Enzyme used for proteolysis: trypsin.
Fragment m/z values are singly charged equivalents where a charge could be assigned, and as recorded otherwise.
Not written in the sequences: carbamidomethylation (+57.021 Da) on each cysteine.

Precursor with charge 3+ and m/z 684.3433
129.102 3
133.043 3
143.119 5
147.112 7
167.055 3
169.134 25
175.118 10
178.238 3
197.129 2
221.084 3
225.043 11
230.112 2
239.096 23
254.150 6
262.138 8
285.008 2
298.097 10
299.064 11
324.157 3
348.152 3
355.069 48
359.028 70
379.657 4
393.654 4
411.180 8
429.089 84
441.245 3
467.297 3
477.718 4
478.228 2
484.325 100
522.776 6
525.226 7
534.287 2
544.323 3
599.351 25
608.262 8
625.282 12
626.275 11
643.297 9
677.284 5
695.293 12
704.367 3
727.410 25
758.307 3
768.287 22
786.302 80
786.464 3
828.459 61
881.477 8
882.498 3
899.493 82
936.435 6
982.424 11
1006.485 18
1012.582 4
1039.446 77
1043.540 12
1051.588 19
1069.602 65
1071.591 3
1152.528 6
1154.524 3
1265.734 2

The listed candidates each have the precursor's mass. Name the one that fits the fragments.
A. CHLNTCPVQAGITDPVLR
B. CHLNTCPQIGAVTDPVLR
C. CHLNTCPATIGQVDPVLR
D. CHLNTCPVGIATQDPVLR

Answer: D
b and y ions matched to peaks: 12 for A, 10 for B, 10 for C and 18 for D.

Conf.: almost certain, 99%
Labelled peaks:
* 133.043 = a1
* 169.134 = int. PV-CO
* 175.118 = y1
* 197.129 = int. PV
* 230.112 = int. TQ
* 254.150 = int. PVG
* 298.097 = b2
* 393.654 = b6++
* 411.180 = b3
* 441.245 = y8-H2O++
* 467.297 = y4-NH3
* 484.325 = y4
* 525.226 = b4
* 599.351 = y5
* 608.262 = b5-H2O
* 626.275 = b5
* 727.410 = y6
* 758.307 = a6
* 768.287 = b6-H2O
* 786.302 = b6
* 828.459 = y7
* 881.477 = y8-H2O
* 899.493 = y8
* 982.424 = b8
* 1012.582 = y9
* 1039.446 = b9
* 1051.588 = y10-H2O
* 1069.602 = y10
* 1152.528 = b10
* 1265.734 = y12